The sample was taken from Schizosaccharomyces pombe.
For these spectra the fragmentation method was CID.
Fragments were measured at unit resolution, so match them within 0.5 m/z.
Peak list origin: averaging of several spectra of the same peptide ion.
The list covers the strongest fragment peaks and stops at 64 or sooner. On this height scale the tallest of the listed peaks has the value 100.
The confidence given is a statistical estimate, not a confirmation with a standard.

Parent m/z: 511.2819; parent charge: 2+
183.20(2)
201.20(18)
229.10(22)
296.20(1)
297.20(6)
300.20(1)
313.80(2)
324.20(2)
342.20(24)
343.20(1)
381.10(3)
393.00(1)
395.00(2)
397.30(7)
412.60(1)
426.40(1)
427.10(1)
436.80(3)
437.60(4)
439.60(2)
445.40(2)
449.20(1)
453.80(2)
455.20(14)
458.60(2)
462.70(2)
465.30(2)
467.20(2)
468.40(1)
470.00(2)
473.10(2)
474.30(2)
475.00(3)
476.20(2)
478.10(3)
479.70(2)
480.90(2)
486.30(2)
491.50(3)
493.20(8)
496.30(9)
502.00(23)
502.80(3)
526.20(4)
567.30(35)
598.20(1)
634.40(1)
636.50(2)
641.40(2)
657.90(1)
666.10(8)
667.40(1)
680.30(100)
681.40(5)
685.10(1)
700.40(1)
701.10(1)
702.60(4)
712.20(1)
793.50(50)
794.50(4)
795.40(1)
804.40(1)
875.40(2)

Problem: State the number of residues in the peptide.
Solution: Peptide length = 9 residues.

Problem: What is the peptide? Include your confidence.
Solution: {"DLILADYAK": "very strong, 99%"}

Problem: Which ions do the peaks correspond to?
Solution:
381.10,y3
496.30,y4
567.30,y5
680.30,y6
793.50,y7
397.30,y7(2+)
229.10,b2
342.20,b3
455.20,b4
526.20,b5
641.40,b6
478.10,y4-H2O
201.20,a2 or y2-NH3
502.00,precursor-H2O(2+)
681.40,y6 M+1
794.50,y7 M+1

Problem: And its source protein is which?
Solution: Pre-mRNA-splicing factor spp42 (spp42, O14187), residues 2009 to 2017.